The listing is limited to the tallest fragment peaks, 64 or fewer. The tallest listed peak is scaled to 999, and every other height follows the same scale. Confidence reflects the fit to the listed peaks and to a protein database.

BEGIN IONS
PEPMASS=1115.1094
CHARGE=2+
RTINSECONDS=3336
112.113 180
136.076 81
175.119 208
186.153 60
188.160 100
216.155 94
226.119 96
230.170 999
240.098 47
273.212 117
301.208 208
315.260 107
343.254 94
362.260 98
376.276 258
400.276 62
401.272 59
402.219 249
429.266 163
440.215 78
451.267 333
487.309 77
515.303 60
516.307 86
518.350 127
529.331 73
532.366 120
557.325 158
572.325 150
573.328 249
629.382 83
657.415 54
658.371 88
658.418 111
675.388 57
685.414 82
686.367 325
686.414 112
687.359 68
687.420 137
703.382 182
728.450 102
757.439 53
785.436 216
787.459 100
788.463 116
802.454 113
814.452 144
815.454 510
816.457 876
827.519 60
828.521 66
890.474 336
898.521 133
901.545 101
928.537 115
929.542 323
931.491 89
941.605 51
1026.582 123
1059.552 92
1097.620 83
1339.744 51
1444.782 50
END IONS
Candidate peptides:
  [TMT6plex]-AQQEVLQALEPQVDYLR 0.99
Modifications: a TMT 6/10/11-plex tag on the N-terminus; Theoretical neutral mass: 2228.2004 Da; Precursor error: +1.7 ppm; Backbone bonds with an ion: 11 of 16; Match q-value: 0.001; From protein: Microtubule-actin cross-linking factor 1, isoforms 1/2/3/4 (Macf1, Q9QXZ0); Location: 5018-5034; Taxon: Mus musculus; Precursor neutral mass: 2228.204 Da; Residues the ladder does not order: L9-E10, P11-D14, Y15-L16
Ion assignments:
  136.08 Imm-Y
  175.12 y1
  230.17 intact tag
  273.21 a1
  301.21 b1
  401.27 a2
  429.27 b2
  440.22 internal PQVD
  451.27 y3
  529.33 a3
  557.33 b3
  658.37 a4
  686.37 b4
  757.44 a5
  785.44 b5
  890.47 y7
  898.52 b6
  1026.58 b7
  1097.62 b8
  1339.74 b10
  1444.78 y12

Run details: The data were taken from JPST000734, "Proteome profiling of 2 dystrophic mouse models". Sample organism: Mus musculus. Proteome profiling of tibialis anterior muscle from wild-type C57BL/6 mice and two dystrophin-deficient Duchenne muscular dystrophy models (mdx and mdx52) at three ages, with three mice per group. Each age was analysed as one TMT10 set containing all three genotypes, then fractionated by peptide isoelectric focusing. Experimental condition: strain: C57BL/6 background; material: tibialis anterior muscle; health: mixed: healthy and Duchenne muscular dystrophy models; multiplexed genotypes: wild type, mdx, mdx52 (3 mice each); fraction: IEF fraction 26. Protein cleavage by trypsin. Setup: Q Exactive, HCD.